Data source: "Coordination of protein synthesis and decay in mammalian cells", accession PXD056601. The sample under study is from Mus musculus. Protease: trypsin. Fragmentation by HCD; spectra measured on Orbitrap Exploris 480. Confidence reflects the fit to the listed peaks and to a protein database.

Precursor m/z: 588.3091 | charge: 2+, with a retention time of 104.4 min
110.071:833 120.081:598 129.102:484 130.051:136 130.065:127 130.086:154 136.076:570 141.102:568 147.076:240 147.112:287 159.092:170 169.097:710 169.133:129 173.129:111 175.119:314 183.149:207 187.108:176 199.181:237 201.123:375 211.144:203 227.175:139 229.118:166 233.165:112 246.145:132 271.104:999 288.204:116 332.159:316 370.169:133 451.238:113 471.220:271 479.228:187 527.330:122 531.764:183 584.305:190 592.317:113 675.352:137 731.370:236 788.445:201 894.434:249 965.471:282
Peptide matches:
  IPAYFITVHD (near certain)
Molecular formula: C57H82N12O15 | Monoisotopic mass: 1174.6023 Da | Explained intensity: 67% | Backbone bonds with an ion: 8 of 9 | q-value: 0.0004 | From protein: Valine--tRNA ligase (Vars1, Q9Z1Q9) | Residues: 730-739
What each peak is: 110.071 immonium H, 120.081 immonium F, 136.076 immonium Y, 141.102 PA-CO internal, 169.097 PA internal, 173.129 TV-CO internal, 183.149 a2, 201.123 TV internal, 211.144 b2, 271.104 y2, 332.159 PAY internal, 370.169 y3, 471.220 y4, 479.228 PAYF internal, 531.764 y9++, 584.305 y5, 592.317 b5, 731.370 y6, 894.434 y7, 965.471 y8